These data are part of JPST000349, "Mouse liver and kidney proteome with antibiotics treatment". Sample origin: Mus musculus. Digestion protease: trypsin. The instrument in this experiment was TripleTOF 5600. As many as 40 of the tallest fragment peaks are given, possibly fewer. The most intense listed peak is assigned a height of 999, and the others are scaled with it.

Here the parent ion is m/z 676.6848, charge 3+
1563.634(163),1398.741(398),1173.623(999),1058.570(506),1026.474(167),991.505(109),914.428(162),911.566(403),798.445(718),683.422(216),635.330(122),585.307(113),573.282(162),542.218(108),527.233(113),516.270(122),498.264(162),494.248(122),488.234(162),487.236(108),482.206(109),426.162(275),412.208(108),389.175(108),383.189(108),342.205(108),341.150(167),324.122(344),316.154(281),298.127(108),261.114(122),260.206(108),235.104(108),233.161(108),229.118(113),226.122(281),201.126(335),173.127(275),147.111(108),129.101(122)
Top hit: SLDLSNPQDFIDYFLIK
Certainty: very high
Modifications: none
Share of listed intensity explained: 50%
Cleavages seen: 8 of 16
Precursor neutral mass: 2027.033 Da
Identified fragments:
- y1+, 147.111
- y5+, 683.422
- y5++, 342.205
- y6+, 798.445
- y9+, 1173.623
- y11+, 1398.741
- b2+, 201.126
- b3+, 316.154
- b5+, 516.270
- b5-H2O+, 498.264
- a2+, 173.127
- int(PQ), 226.122
- int(LD), 229.118
- int(PQD), 341.150